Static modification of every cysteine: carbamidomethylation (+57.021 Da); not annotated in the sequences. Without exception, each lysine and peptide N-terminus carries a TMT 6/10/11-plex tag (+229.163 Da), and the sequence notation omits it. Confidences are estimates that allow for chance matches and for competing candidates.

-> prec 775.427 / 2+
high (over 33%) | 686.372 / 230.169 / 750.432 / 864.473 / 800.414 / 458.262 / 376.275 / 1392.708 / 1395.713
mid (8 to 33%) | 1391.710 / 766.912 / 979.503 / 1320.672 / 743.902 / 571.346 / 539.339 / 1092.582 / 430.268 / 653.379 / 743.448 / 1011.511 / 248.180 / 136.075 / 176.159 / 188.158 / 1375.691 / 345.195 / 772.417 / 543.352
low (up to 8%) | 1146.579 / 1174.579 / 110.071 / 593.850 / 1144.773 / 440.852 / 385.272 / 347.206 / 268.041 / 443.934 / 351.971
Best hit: PMIDNPNYK
Confidence: 0.99
Calculated monoisotopic mass: 1548.8376 Da; Cleavages seen: 7 of 8; Protein match: Calnexin (CANX, A0ABI7ZKC6); Residues: 373-381; Taxon: Felis catus; Measured neutral mass: 1548.839 Da
Labelled peaks: y1 = 376.275, y2 = 539.339, y3 = 653.379, y4 = 750.432, y5 = 864.473, y6 = 979.503, y7 = 1092.582, b2 = 458.262, b3 = 571.346, b4 = 686.372, b5 = 800.414, b7 = 1011.511, b8 = 1174.579, a2 = 430.268, a3 = 543.352, a5 = 772.417, a8 = 1146.579, parent-NH3^2+ = 766.912, imm(Y) = 136.075, intact tag = 230.169

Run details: Source organism: Felis catus. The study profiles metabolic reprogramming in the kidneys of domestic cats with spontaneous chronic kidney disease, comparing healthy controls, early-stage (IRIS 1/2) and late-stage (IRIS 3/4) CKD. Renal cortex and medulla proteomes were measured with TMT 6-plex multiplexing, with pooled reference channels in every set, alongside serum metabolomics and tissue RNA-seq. Experimental condition: material: kidney cortex. The protein sample was treated with trypsin for digestion. Tandem mass spectra were obtained on Orbitrap Fusion Lumos.